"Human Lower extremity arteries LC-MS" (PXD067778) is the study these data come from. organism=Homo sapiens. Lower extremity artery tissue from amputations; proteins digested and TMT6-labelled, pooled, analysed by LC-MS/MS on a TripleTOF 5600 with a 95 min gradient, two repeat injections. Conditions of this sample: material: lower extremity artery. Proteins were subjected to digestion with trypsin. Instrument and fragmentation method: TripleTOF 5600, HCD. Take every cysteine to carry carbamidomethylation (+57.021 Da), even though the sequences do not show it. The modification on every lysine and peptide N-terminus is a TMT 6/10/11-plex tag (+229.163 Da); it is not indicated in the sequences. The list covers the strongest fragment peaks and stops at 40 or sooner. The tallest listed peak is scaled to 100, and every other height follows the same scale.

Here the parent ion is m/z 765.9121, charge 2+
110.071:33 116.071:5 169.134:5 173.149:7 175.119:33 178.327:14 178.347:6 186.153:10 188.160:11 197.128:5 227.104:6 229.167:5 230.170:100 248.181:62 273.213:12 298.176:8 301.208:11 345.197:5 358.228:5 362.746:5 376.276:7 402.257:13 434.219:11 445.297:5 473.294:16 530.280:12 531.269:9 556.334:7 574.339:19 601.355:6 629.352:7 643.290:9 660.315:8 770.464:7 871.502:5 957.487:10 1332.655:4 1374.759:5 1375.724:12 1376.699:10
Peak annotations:
ion	m/z
intact tag	230.170
y1	175.119
b4	574.339
b3	473.294
b2	402.257
a1	273.213
y3	434.219
b1	301.208
y8	957.487
y5-NH3	643.290
y5	660.315
int. TPV	298.176
b4-H2O	556.334
b6	770.464
a3	445.297
b7	871.502
Interpretation: ATATPVTPEMQR 99%
Modifications: only the fixed ones; Monoisotopic mass: 1529.8075 Da; Precursor mass error: +1.4 ppm; Bond coverage: 8 of 11; Protein: Nebulin (NEB, P20929); Position in protein: 8172-8183; Taxon: Homo sapiens; Precursor neutral mass: 1529.810 Da; Order not fixed by the main ion series: P5-V6, P8-E9, M10-Q11